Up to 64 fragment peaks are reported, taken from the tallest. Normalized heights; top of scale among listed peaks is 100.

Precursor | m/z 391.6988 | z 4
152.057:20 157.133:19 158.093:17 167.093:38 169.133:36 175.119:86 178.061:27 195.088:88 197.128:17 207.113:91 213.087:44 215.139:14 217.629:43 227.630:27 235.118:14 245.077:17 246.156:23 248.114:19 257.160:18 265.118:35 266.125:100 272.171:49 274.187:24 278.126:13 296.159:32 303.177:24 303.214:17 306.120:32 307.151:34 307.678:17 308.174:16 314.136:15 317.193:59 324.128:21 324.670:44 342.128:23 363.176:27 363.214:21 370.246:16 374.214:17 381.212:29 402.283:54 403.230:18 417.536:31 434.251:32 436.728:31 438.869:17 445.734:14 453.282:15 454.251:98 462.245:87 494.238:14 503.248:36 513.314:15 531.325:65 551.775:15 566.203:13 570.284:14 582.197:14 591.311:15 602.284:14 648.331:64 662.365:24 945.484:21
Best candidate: AGHPVPDEIGHHAAR (confidence 0.99)
PTMs: none
Formula: C67H102N24O20
Explained intensity: 57%
Bonds covered: 12 of 14
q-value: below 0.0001
Organism: Ruegeria pomeroyi
What each peak is: 175.119 [y1], 246.156 [y2], 317.193 [y3], 454.251 [y4], 227.630 [y4^2], 591.311 [y5], 296.159 [y5^2], 648.331 [y6], 324.670 [y6^2], 381.212 [y7^2], 445.734 [y8^2], 503.248 [y9^2], 551.775 [y10^2], 266.125 [b3], 363.176 [b4], 462.245 [b5], 158.093 [y1-NH3], 436.728 [y8-H2O^2], 494.238 [y9-H2O^2], 248.114 [b3-H2O], 434.251 [a5], 167.093 [internal GH-CO], 169.133 [internal PV-CO], 195.088 [internal GH], 197.128 [internal PV], 213.087 [internal PD], 235.118 [internal HP], 245.077 [internal DE], 308.174 [internal IGH], 342.128 [internal PDE]

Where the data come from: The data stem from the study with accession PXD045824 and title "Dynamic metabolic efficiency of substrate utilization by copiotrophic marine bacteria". The study covers Alteromonas macleodii and Ruegeria pomeroyi DSS-3. Recorded for this sample: strain: DSS-3; material: cells; medium: glucose + acetate. Digestion: trypsin. Instrument for these spectra: Orbitrap Fusion.